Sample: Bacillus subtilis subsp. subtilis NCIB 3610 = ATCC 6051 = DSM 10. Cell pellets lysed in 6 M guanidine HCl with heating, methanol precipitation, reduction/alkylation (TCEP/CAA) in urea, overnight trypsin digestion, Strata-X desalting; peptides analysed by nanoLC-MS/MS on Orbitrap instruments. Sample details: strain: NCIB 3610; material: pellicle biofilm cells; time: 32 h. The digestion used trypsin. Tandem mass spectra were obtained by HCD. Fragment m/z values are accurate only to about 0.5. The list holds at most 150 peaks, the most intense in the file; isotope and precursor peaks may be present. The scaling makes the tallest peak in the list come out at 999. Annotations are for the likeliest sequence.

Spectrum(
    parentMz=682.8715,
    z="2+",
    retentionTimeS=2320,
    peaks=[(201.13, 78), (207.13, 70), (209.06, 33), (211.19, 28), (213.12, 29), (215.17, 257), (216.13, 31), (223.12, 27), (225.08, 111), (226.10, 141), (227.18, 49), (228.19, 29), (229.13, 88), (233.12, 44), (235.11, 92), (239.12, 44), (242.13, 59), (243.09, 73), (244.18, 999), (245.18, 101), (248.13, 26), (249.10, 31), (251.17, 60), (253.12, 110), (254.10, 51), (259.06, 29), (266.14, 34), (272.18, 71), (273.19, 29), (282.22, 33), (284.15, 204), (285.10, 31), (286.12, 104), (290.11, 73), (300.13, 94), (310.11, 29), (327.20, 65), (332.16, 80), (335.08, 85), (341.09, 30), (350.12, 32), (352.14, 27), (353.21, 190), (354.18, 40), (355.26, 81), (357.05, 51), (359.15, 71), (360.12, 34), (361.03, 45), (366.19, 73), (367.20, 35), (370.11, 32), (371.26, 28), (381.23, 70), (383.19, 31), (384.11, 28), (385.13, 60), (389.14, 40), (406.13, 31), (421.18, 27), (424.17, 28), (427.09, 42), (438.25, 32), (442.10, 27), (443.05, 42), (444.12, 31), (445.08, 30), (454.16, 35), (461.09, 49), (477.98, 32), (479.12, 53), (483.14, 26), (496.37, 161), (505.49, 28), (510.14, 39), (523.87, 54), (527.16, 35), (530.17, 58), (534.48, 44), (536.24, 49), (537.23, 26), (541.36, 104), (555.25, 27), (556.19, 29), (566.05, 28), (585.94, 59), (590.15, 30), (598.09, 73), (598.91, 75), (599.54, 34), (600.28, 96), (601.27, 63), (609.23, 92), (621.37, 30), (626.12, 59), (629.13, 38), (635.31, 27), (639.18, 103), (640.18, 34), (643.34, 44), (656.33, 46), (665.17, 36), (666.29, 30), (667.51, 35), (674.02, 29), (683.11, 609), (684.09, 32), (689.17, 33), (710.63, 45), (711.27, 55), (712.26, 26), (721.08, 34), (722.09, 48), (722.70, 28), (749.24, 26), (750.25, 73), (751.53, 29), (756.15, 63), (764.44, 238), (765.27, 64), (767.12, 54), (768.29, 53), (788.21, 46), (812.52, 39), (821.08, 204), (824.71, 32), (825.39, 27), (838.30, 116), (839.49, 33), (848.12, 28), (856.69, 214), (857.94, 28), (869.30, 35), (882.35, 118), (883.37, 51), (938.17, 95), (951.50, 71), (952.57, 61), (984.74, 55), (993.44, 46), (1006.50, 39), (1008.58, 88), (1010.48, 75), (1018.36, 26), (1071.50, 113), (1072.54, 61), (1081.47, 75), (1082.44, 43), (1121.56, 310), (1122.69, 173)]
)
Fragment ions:
- 244.18: y(2)
- 359.15: y(3)
- 496.37: y(4)
- 609.23: y(5)
- 882.35: y(7)
- 1010.48: y(8)
- 1081.47: y(9)
- 541.36: y(9)++
- 284.15: b(3)
- 355.26: b(4)
- 643.34: b(6)
- 1006.50: b(9)
- 1121.56: b(10)
- 226.10: y(2)-H2O
- 266.14: b(3)-H2O
- 883.37: y(7) M+1
- 1082.44: y(9) M+1
- 1122.69: b(10) M+1
Top candidate: LGLAQC(+57.02)LLHDPK
Probability correct: 99%
Precursor error: +0.2 ppm; Explained intensity: 26%; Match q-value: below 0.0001; Protein's organism: Bacillus subtilis; Neutral mass: 1363.728 Da